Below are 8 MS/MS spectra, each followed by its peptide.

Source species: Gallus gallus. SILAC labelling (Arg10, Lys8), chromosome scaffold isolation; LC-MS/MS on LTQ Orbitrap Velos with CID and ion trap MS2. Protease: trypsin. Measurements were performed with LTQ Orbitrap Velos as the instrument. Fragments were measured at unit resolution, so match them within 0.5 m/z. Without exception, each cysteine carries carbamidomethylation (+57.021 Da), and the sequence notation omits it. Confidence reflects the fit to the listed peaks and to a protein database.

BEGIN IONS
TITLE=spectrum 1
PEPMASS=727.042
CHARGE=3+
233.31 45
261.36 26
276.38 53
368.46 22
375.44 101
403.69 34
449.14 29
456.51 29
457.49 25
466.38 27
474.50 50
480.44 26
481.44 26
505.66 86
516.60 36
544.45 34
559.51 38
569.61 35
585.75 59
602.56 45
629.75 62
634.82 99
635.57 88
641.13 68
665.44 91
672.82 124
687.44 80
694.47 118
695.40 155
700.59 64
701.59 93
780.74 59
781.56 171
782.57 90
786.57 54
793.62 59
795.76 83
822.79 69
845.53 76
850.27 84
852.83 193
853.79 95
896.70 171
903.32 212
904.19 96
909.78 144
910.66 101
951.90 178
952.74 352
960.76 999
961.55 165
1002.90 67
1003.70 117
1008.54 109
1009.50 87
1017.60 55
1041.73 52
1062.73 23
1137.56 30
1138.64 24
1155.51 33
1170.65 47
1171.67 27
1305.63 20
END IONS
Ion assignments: 276.38 (y2 +TR), 375.44 (y3 +V), 474.50 (y4 +V), 602.56 (y5 +Q), 896.70 (y7 +M(ox)M(ox)), 505.66 (y8 2+ +L), 1041.73 (b11), 1170.65 (b12 +E), 903.32 (b17 2+), 952.74 (b18 2+ +V), 960.76 (y17-H2O 2+), 1171.67 (b12 isotope)
Peptide call: ALGTAAKEDALELM(ox)M(ox)QVVTR - 0.90

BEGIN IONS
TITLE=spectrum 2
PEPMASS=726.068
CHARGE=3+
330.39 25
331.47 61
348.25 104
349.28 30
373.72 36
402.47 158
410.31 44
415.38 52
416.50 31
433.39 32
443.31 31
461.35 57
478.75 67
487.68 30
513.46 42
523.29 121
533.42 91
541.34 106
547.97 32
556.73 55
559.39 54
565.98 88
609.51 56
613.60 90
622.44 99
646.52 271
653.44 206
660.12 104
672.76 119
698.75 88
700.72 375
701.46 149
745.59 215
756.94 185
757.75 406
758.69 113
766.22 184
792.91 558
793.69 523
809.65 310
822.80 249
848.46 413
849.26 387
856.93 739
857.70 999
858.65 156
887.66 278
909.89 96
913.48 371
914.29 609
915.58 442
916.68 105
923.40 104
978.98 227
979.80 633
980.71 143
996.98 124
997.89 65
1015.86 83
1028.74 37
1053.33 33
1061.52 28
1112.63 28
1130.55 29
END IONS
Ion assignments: 331.47 (y3 +LAK), 402.47 (y4 +A), 533.42 (y5 +M), 646.52 (y6 +I), 745.59 (y7 +V), 858.65 (y8 +L), 915.58 (y9 +G), 1028.74 (y10 +L), 809.65 (y16 2+), 909.89 (y18 2+ +SI), 559.39 (b5), 1061.52 (b10), 660.12 (b13 2+ +SLG), 766.22 (b15 2+ +LV), 822.80 (b16 2+ +I), 541.34 (b5-H2O), 1130.55 (b11-H2O), 565.98 (b11-H2O 2+), 622.44 (b12-H2O 2+), 1015.86 (b20 2+ or y20-NH3 2+), 916.68 (y9 isotope)
Peptide call: ETQSINTSLSSLGLVIMALAK - 0.99

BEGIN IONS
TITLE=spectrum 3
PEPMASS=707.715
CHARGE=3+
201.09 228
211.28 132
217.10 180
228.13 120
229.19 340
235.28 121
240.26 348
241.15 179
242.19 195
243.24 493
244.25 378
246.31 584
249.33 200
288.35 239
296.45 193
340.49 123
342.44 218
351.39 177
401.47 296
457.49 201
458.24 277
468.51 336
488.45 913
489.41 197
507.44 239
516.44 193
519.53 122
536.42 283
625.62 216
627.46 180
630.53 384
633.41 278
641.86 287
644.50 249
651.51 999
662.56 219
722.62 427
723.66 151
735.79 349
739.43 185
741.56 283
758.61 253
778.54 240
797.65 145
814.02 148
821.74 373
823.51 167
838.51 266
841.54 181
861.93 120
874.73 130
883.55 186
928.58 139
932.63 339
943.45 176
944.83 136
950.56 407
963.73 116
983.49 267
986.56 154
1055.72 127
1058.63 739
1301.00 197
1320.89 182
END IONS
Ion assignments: 288.35 (y2 +LR), 401.47 (y3 +L), 488.45 (y4 +S), 651.51 (y5 +Y), 722.62 (y6 +A), 821.74 (y7 +V), 950.56 (y8 +E), 228.13 (b2 +VQ), 1058.63 (b9), 735.79 (b13 2+), 932.63 (y8-H2O), 211.28 (b2-NH3), 489.41 (y4 isotope), 723.66 (y6 isotope)
Peptide call: VQM(ox)LDNLLDIEVAYSLLR - 0.99

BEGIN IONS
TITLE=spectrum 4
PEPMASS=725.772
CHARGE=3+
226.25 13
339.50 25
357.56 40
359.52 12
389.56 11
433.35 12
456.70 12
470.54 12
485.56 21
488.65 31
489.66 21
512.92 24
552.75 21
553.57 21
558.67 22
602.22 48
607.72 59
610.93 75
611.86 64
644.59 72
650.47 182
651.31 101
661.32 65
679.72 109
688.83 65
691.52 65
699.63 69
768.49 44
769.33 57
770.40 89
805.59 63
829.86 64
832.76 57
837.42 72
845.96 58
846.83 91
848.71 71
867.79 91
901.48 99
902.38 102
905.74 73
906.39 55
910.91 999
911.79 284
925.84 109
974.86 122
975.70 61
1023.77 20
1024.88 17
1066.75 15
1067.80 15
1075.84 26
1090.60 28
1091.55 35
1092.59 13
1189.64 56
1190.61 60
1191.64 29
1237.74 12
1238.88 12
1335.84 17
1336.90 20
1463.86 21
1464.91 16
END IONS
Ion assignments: 770.40 (y14 2+), 805.59 (y15 2+ +A), 910.91 (y17 2+ +PI), 974.86 (y18 2+ +K), 650.47 (y18 3+), 845.96 (b16 2+), 1463.86 (y13-H2O), 902.38 (y17-NH3 2+), 1464.91 (y13-H2O isotope)
Peptide call: INKPIAGLAQSHLTFVKPLK - 0.90

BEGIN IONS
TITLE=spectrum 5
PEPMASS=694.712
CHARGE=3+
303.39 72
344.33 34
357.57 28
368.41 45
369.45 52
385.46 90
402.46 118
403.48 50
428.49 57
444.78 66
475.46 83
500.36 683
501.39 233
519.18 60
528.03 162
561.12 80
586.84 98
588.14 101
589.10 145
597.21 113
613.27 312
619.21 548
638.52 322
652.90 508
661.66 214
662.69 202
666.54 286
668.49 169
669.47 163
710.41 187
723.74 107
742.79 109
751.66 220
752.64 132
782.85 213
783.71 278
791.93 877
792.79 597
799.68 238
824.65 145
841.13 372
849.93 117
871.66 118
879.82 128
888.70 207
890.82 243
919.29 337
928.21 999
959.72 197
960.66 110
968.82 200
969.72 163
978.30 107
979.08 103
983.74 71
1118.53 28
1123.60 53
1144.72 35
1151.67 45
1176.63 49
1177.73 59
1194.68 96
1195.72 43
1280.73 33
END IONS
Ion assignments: 303.39 (y3 +GVK), 402.46 (y4 +V), 638.52 (y6 +HV), 751.66 (y7 +I), 888.70 (y8 +H), 959.72 (y9 +A), 1144.72 (y11 +GQ), 849.93 (y16 2+), 385.46 (b3 +RVE), 500.36 (b4 +D), 597.21 (b5 +P), 710.41 (b6 +I), 824.65 (b7 +N), 1123.60 (b10 +NGQ), 1194.68 (b11 +A), 666.54 (b12 2+ +H), 841.13 (b15 2+ +IHV), 890.82 (b16 2+ +V), 919.29 (b17 2+ +G), 613.27 (b17 3+), 968.82 (b18 2+ +V), 871.66 (y8-NH3), 368.41 (b3-NH3), 1176.63 (b11-H2O), 1177.73 (b11-NH3), 589.10 (b11-H2O 2+), 752.64 (y7 isotope), 960.66 (y9 isotope), 1195.72 (b11 isotope)
Peptide call: RVEDPINNGQAHIHVVGVK - 0.99

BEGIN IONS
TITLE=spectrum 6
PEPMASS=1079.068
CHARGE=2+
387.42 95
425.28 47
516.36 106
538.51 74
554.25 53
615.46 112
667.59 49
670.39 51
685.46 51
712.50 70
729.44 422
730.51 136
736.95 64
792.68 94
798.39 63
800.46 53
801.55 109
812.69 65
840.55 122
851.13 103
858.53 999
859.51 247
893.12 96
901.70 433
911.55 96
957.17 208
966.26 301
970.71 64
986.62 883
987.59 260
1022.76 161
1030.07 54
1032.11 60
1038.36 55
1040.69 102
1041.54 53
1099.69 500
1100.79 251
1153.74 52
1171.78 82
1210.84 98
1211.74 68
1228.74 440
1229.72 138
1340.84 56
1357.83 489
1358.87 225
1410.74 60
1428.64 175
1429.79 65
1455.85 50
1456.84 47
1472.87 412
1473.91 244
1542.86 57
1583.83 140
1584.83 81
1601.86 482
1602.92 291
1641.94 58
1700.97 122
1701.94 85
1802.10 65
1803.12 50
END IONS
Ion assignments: 387.42 (y3 +VIR), 516.36 (y4 +E), 615.46 (y5 +V), 729.44 (y6 +N), 858.53 (y7 +E), 986.62 (y8 +K), 1099.69 (y9 +L), 1228.74 (y10 +E), 1357.83 (y11 +E), 1472.87 (y12 +D), 736.95 (y12 2+), 1601.86 (y13 +E), 801.55 (y13 2+), 1700.97 (y14 +V), 851.13 (y14 2+), 1802.10 (y15 +T), 901.70 (y15 2+), 966.26 (y16 2+ +E), 1022.76 (y17 2+ +L), 685.46 (b6), 800.46 (b7 +D), 1171.78 (b10 +EEL), 1428.64 (b12 +KE), 1542.86 (b13 +N), 1641.94 (b14 +V), 712.50 (y6-NH3), 840.55 (y7-H2O), 1340.84 (y11-NH3), 670.39 (y11-H2O 2+), 1455.85 (y12-NH3), 1583.83 (y13-H2O), 792.68 (y13-H2O 2+), 957.17 (y16-H2O 2+), 538.51 (b5-H2O), 911.55 (b8-H2O), 1153.74 (b10-H2O), 1410.74 (b12-H2O), 730.51 (y6 isotope), 859.51 (y7 isotope), 987.59 (y8 isotope), 1100.79 (y9 isotope), 1229.72 (y10 isotope), 1358.87 (y11 isotope), 1429.79 (b12 isotope), 1456.84 (y12-NH3 isotope), 1473.91 (y12 isotope), 1602.92 (y13 isotope), 1701.94 (y14 isotope), 1803.12 (y15 isotope)
Peptide call: LLETVEDEELKENVEVIR - 0.99

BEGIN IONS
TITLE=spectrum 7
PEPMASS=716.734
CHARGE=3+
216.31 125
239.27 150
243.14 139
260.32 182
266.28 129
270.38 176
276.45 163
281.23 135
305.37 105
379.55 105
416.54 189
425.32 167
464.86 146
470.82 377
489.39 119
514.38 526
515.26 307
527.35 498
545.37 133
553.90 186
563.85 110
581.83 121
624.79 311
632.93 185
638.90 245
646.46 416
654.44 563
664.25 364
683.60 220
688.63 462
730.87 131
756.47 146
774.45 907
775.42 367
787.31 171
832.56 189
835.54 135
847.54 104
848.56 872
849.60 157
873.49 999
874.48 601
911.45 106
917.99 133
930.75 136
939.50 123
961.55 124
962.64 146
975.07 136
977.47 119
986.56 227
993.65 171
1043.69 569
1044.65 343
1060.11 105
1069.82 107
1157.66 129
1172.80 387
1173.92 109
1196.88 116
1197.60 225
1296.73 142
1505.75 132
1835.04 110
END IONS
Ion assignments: 545.37 (y4), 646.46 (y5 +T), 774.45 (y6 +Q), 873.49 (y7 +V), 986.56 (y8 +I), 1043.69 (y9 +G), 1172.80 (y10 +E), 654.44 (b6), 848.56 (b8 +GH), 581.83 (b11 2+ +KEG), 527.35 (y4-H2O), 756.47 (y6-H2O), 775.42 (y6 isotope), 849.60 (b8 isotope), 874.48 (y7 isotope), 1044.65 (y9 isotope), 1173.92 (y10 isotope)
Peptide call: LAARLEGHKEGIVQTEQIR - 0.99

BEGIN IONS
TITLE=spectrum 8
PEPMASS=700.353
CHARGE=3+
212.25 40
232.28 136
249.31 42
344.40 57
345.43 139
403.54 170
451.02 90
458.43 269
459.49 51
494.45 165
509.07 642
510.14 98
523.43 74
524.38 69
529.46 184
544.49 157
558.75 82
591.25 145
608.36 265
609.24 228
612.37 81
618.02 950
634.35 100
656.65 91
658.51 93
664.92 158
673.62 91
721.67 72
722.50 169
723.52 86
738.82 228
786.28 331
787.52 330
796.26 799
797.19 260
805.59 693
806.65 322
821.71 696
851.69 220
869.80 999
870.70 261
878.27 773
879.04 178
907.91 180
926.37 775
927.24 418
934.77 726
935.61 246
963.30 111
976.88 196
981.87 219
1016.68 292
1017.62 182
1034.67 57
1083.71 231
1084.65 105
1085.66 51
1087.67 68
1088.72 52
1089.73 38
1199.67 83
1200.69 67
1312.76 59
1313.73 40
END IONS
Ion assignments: 232.28 (y2 +GR), 345.43 (y3 +L), 458.43 (y4 +I), 529.46 (y5 +A), 658.51 (y6 +E), 451.02 (y8 2+ +IE), 976.88 (y17 2+), 722.50 (b6), 1199.67 (b10), 1312.76 (b11 +I), 656.65 (b11 2+), 721.67 (b12 2+ +E), 786.28 (b13 2+ +E), 821.71 (b14 2+ +A), 878.27 (b15 2+ +I), 934.77 (b16 2+ +L), 963.30 (b17 2+ +G), 591.25 (b10-H2O 2+), 459.49 (y4 isotope), 723.52 (b6 isotope), 1200.69 (b10 isotope), 1313.73 (b11 isotope)
Peptide call: FLQEGFDQSFIEEAILGR - 0.90